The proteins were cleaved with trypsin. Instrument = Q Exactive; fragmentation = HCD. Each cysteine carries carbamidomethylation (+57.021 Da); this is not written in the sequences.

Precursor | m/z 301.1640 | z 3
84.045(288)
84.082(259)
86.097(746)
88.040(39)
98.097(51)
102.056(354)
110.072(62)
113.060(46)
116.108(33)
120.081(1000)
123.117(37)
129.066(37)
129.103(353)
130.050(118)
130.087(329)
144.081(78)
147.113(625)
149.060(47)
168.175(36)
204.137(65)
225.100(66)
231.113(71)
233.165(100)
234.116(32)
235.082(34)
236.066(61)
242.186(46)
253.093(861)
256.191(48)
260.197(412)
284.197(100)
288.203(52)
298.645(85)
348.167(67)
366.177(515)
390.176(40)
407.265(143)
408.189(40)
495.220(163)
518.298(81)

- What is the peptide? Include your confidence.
  DHLEFLK
Assignment confidence: 0.98

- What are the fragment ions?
  84.045 (imm E-18), 84.082 (imm K-17), 86.097 (imm L/I), 88.040 (a1), 102.056 (imm E), 110.072 (imm H), 120.081 (imm F), 129.103 (y1-18), 130.087 (y1-17), 147.113 (y1), 204.137 (y3(2+)), 225.100 (a2), 235.082 (b2-18), 242.186 (y2-18), 253.093 (b2), 260.197 (y2), 348.167 (b3-18), 366.177 (b3), 407.265 (y3), 495.220 (b4), 518.298 (y4-18)